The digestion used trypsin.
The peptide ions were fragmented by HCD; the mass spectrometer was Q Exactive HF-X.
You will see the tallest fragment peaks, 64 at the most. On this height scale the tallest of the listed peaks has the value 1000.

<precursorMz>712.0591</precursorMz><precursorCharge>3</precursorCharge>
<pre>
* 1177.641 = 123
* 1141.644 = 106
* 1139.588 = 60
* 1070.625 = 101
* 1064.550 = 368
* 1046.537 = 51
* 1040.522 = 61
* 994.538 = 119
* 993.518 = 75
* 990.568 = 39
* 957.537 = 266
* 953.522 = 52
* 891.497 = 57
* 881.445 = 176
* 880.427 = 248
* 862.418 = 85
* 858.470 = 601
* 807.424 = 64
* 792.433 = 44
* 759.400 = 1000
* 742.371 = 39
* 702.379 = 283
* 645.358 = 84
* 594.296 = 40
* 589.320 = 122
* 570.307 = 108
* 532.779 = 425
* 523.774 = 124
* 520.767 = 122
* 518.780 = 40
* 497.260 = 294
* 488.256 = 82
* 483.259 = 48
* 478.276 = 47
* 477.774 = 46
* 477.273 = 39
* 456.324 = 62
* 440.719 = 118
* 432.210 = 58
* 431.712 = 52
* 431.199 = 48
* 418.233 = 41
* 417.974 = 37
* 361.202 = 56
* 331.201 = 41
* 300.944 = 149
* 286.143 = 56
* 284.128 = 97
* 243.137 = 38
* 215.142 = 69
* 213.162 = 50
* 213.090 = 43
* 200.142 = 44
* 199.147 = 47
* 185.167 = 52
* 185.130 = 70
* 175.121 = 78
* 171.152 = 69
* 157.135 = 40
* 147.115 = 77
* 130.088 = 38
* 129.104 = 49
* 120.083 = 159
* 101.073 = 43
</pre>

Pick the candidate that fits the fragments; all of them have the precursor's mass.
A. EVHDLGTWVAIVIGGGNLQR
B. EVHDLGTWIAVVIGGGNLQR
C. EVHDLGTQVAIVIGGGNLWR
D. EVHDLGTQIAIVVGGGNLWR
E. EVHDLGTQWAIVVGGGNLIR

D, namely EVHDLGTQIAIVVGGGNLWR.

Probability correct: 99%
Fragment annotation: 101.073 is Q immonium, 157.135 is int IA-CO, 171.152 is int VV-CO, 175.121 is y1, 185.130 is int IA, 185.167 is int IV-CO, 199.147 is int VV, 213.162 is int IV, 286.143 is int DLG, 361.202 is y2, 431.712 is b8-H2O^2, 432.210 is b8-H2O^2 iso1, 440.719 is b8^2, 488.256 is b9-H2O^2, 497.260 is b9^2, 523.774 is b10-H2O^2, 532.779 is b10^2, 589.320 is b11^2, 594.296 is b5, 645.358 is y5, 702.379 is y6, 742.371 is y7-NH3, 759.400 is y7, 858.470 is y8, 862.418 is b8-H2O, 880.427 is b8, 953.522 is y18^2, 957.537 is y9, 993.518 is b9, 1046.537 is b10-H2O, 1064.550 is b10, 1070.625 is y10, 1177.641 is b11